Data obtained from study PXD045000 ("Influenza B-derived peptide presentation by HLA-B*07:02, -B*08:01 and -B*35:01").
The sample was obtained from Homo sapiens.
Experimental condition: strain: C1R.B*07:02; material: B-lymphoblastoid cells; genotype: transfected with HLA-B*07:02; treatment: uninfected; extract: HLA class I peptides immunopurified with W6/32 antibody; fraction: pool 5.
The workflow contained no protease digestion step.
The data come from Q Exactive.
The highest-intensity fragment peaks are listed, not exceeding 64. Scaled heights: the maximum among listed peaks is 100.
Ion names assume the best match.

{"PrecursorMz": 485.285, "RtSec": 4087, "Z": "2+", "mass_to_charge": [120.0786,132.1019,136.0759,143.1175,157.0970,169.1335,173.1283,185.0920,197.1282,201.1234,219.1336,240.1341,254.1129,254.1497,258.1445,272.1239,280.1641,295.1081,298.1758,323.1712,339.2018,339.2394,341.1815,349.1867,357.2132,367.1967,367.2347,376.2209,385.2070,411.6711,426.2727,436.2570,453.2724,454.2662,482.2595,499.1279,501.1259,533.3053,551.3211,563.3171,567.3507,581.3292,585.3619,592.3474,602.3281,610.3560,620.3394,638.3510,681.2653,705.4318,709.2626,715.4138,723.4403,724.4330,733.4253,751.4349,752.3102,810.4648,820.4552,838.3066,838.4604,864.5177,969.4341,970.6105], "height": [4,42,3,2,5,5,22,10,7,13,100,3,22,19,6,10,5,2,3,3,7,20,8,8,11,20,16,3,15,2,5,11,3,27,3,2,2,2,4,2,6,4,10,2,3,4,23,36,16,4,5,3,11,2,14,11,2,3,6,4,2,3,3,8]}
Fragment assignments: 132.1019: y1, 157.0970: a2, 169.1335: PV-CO internal, 185.0920: b2, 197.1282: PV internal, 201.1234: y2-H2O, 219.1336: y2, 240.1341: GIS-H2O internal, 254.1129: b3-H2O, 254.1497: PVG internal, 258.1445: GIS internal, 272.1239: b3, 280.1641: PSI-H2O internal, 298.1758: PSI internal, 357.2132: a4, 367.1967: b4-H2O, 367.2347: IPVG internal, 385.2070: b4, 454.2662: a5, 482.2595: b5, 551.3211: PSIPVG internal, 563.3171: b6-H2O, 567.3507: y6-H2O, 581.3292: b6, 585.3619: y6, 610.3560: a7, 620.3394: b7-H2O, 638.3510: b7, 723.4403: a8, 733.4253: b8-H2O, 751.4349: b8, 820.4552: b9-H2O, 838.4604: b9, 864.5177: y9-H2O
Possible identities:
1. SPSIPVGISL	confident
Mods: none
Elemental formula: C44H76N10O14
Matched intensity: 74%
Source protein: Integrator complex subunit 11 (INTS11, Q5TA45)
Protein positions: 449-458
Protein's organism: Homo sapiens
Residues whose order the peaks leave open: S1-P2